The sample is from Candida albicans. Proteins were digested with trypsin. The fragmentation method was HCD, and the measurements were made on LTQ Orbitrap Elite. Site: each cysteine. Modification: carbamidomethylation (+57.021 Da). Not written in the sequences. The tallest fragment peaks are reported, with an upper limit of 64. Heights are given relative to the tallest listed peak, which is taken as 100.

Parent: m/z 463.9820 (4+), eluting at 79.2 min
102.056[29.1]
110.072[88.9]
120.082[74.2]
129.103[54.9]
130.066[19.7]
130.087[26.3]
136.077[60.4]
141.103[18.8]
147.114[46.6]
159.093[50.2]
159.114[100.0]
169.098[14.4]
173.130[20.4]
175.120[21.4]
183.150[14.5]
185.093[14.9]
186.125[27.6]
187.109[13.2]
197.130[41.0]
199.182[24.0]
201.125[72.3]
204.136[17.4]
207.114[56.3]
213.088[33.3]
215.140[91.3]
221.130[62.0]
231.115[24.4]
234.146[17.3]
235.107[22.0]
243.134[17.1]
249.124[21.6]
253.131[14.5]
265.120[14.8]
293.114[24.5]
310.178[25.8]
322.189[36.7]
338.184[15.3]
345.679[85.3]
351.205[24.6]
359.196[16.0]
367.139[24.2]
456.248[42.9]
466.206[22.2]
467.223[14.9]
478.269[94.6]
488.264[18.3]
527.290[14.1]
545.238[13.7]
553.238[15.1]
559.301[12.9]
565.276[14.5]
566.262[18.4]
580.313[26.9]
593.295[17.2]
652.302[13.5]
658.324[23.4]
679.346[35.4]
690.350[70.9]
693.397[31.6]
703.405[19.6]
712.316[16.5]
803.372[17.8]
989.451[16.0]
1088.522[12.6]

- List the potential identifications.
  #1 ISVNDHVVWDEAHFGK (99%)

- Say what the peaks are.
  110.07: imm. H
120.08: imm. F
201.13: b2
129.10: y1-H2O
159.09: imm. W
147.11: y1
102.06: imm. E
186.13: y2-H2O
130.09: y1-NH3
351.21: y3
367.14: NDH internal
466.21: VNDH internal
173.13: a2
488.26: y4
803.37: y7
204.14: y2
989.45: y8
187.11: y2-NH3
559.30: y5
1088.52: y9

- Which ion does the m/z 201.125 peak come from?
  Identity of m/z 201.125: b2 - the first 2 residues (IS), charge 1+.

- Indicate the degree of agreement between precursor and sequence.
  A theoretical m/z of 463.9799 puts the error at +4.6 ppm.